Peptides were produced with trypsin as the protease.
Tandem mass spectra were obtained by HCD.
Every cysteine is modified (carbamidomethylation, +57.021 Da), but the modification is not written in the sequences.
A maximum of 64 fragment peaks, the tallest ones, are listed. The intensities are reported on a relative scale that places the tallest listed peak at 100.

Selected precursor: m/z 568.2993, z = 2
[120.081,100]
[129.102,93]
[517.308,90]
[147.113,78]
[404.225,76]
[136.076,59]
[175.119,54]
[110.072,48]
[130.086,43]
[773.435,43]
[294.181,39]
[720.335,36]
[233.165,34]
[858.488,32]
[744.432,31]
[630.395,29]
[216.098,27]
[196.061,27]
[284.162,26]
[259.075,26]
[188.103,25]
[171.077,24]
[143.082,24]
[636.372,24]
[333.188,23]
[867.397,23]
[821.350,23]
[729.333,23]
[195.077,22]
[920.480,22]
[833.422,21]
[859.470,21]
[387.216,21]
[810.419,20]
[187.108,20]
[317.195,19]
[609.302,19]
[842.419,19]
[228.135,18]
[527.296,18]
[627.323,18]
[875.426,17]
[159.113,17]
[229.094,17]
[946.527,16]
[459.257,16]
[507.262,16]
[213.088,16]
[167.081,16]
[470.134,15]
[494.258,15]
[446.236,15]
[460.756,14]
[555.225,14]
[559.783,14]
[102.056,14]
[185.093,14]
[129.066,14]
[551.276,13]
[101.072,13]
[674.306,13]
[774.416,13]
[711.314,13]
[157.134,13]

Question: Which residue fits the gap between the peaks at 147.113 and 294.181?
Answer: The gap equals 147.068 and corresponds to phenylalanine (F), which has a residue mass of 147.068.

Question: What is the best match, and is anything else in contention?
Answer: NTFHTQIFK
Confidence: 0.99

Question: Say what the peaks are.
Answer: Q immonium at 101.07; H immonium at 110.07; F immonium at 120.08; y1-H2O at 129.10; y1-NH3 at 130.09; y1 at 147.11; a2 at 188.10; b2 at 216.10; y2 at 294.18; y6++ at 387.22; y7++ at 460.76; p-NH3++ at 559.78; y5 at 636.37; b6-H2O at 711.31; b6 at 729.33; y6 at 773.44; b7 at 842.42